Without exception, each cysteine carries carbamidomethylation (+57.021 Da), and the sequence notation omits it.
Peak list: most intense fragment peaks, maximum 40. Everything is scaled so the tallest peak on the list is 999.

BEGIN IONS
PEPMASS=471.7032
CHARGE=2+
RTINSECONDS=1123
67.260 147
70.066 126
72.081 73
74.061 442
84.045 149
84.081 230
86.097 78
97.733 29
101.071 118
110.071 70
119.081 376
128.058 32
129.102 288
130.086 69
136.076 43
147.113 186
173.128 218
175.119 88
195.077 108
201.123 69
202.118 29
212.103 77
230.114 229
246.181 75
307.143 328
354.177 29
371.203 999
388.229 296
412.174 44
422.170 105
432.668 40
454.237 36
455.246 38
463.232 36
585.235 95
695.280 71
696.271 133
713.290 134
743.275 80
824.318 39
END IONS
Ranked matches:
1. TQQYDCK - 99%
Molecular formula: C38H59N11O15S | Theoretical neutral mass: 941.3913 Da | Cleavages seen: 5 of 6 | Protein: Breakpoint cluster region protein (BCR, P11274) | Protein's organism: Homo sapiens
Explained peaks:
ion	m/z
a1	74.061
Imm-Q-NH3	84.045
Imm-K-NH3	84.081
Imm-Q	101.071
y1-H2O	129.102
y1-NH3	130.086
Imm-Y	136.076
y1	147.113
a2	202.118
b2-H2O	212.103
b2	230.114
y2	307.143
y6-H2O²⁺	412.174
y3	422.170
y4	585.235
y5-H2O	695.280
y5-NH3	696.271
y5	713.290
y6-NH3	824.318

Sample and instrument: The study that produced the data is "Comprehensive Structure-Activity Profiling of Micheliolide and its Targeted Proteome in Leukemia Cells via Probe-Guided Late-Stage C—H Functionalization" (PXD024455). Sampled organism(s): Homo sapiens. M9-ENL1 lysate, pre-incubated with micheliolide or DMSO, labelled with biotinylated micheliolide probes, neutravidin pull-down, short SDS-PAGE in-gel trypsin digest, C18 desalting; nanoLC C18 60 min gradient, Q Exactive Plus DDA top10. Conditions of this sample: strain: M9-ENL1; material: cell lysate; extract: neutravidin pull-down with biotinylated micheliolide probe. The digest was prepared with trypsin. Mass spectrometer: Q Exactive Plus. Fragmentation method: HCD.